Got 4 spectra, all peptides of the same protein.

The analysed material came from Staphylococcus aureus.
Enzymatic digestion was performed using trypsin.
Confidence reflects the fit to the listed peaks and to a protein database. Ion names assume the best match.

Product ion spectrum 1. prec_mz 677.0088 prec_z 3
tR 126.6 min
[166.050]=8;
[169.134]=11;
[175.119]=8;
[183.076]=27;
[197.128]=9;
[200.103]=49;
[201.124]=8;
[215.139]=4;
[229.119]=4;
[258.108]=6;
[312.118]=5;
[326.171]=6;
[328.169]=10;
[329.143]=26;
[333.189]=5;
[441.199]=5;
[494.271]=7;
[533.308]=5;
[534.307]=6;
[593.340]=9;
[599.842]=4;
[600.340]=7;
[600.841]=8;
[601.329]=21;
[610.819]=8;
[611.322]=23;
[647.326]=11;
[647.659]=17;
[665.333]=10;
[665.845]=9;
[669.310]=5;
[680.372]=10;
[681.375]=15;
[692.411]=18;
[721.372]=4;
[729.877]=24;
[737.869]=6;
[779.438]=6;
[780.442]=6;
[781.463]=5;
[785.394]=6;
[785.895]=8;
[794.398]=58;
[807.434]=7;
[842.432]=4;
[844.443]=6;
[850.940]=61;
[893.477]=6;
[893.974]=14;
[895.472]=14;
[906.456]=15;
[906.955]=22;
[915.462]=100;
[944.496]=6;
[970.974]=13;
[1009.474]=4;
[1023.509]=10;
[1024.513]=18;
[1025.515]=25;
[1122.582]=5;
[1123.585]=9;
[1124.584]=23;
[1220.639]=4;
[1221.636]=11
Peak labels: y(1) (175.119), b(2)-17 (183.076), b(2) (200.103), int QE (258.108), b(3)-17 (312.118), b(3) (329.143), y(4) (494.271), y(5) (593.340), y(10)^2+ (601.329), y(11)^2+ (665.845), b(11)^2+ (669.310), y(6) (692.411), y(12)-17^2+ (721.372), y(12)^2+ (729.877), y(13)-18^2+ (785.394), y(13)-17^2+ (785.895), y(13)^2+ (794.398), y(7) (807.434), y(14)-17^2+ (842.432), y(14)^2+ (850.940), y(15)-18^2+ (906.456), y(15)-17^2+ (906.955), y(15)^2+ (915.462), y(8) (944.496), y(16)-17^2+ (970.974)
Shortlist:
  AQEIEQETRHDVVAFTR (confident, 99%)

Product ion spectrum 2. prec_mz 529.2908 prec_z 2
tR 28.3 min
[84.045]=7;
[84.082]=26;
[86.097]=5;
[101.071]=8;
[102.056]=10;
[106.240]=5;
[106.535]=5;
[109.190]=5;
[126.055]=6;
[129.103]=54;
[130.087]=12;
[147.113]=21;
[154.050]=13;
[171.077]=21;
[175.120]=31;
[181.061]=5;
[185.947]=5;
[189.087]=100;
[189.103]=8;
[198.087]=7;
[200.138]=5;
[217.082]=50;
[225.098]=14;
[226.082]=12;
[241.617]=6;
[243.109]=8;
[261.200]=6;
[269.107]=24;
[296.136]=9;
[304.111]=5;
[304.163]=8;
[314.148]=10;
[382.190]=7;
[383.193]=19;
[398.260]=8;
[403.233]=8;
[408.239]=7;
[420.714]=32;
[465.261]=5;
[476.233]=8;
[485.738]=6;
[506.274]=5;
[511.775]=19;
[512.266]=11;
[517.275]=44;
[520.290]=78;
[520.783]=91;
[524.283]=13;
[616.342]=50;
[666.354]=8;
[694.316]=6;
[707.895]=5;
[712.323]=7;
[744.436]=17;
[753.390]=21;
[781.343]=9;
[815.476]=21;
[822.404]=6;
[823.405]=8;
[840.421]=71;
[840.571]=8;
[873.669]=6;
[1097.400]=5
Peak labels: imm(E-18) (84.045), imm(K-17) (84.082), a(1) (101.071), imm(E) (102.056), y(1) (175.120), b(2)-18 (225.098), b(2)-17 (226.082), b(2) (243.109), b(3)-18 (296.136), y(2) (304.163), b(3) (314.148), y(3) (403.233), y(7)^2+ (408.239), y(8)^2+ (465.261), y(4) (517.275), prec-18^2+ (520.290), prec-17^2+ (520.783), b(5)-17 (524.283), y(5) (616.342), y(6) (744.436), y(7) (815.476)
Shortlist:
  QNAKVNVER (confident, 99%)

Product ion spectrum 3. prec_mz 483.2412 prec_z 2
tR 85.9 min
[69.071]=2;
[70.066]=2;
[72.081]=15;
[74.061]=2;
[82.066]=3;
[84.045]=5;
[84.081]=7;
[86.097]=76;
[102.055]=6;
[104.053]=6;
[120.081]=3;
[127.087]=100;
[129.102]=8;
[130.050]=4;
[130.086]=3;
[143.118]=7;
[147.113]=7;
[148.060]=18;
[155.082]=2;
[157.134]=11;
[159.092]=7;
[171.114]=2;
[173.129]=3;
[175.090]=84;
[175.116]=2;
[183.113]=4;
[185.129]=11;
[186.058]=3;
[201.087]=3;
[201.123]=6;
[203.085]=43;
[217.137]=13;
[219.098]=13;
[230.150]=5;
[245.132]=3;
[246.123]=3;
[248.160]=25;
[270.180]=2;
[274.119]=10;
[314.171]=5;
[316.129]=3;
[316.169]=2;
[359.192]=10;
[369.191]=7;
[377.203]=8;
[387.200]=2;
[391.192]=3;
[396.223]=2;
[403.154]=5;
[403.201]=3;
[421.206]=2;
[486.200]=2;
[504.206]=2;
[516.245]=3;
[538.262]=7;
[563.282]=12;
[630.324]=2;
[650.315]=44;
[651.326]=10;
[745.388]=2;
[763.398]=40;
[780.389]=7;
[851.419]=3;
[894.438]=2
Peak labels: imm(T) (74.061), imm(E-18) (84.045), imm(K-17) (84.081), imm(L/I) (86.097), imm(E) (102.055), imm(M) (104.053), y(1)-18 (129.102), y(1)-17 (130.086), y(1) (147.113), imm(W) (159.092), int IS-28 (173.129), a(2) (175.090), int IS-18 (183.113), int IS (201.123), b(2) (203.085), int MI-28 (217.137), y(2)-18 (230.150), int MI (245.132), int SW-28 (246.123), y(2) (248.160), int SW (274.119), int WE (316.129), b(3) (316.169), y(3)-18 (359.192), int ISW-18 (369.191), y(3) (377.203), int ISW (387.200), b(4) (403.201), int SWET (504.206), int ISWE (516.245), y(4) (563.282), y(5) (650.315), y(6)-18 (745.388), y(6) (763.398), y(7) (894.438)
Shortlist:
  AMISWETK (confident, 99%)

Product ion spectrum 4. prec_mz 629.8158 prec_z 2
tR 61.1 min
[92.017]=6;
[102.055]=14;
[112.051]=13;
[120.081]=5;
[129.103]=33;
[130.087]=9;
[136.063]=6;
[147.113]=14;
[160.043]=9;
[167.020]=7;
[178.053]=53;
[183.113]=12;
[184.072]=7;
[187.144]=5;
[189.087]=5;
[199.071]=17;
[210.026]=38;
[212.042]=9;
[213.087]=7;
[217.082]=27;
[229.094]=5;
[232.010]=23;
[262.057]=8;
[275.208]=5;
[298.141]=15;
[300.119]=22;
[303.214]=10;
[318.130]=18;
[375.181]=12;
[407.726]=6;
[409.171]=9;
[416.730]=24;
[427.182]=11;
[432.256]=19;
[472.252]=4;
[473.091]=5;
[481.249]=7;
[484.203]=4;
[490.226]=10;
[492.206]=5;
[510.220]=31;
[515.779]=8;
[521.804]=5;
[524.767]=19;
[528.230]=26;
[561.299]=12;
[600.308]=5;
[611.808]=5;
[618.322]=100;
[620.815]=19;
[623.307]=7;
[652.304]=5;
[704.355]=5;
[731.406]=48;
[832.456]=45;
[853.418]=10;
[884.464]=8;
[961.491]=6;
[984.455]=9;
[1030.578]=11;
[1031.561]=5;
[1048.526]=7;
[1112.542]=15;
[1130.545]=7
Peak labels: imm(E) (102.055), y(1)-18 (129.103), y(1)-17 (130.087), y(1) (147.113), a(2) (183.113), int SE-28 (189.087), int SE-18 (199.071), int SE (217.082), b(3) (298.141), int SET-18 (300.119), y(2) (303.214), int SET (318.130), y(7)-18^2+ (407.726), b(4)-18 (409.171), y(7)^2+ (416.730), b(4) (427.182), y(3) (432.256), y(8)^2+ (481.249), b(5)-18 (510.220), y(9)^2+ (524.767), b(5) (528.230), y(4) (561.299), y(5)-18 (600.308), y(5) (618.322), prec-18^2+ (620.815), b(6)-18 (623.307), y(6) (731.406), y(7) (832.456), y(8) (961.491), y(9) (1048.526)
Shortlist:
  (-17.03)-QVSETLGEERK (confident, 99%)

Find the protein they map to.
Adenylosuccinate lyase (purB, Q99SX9).

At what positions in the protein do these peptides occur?
QNAKVNVER (50-58), AQEIEQETRHDVVAFTR (59-75), QVSETLGEERK (76-86), AMISWETK (379-386).

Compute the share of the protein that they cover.
10%, that is 45 of 431 residues.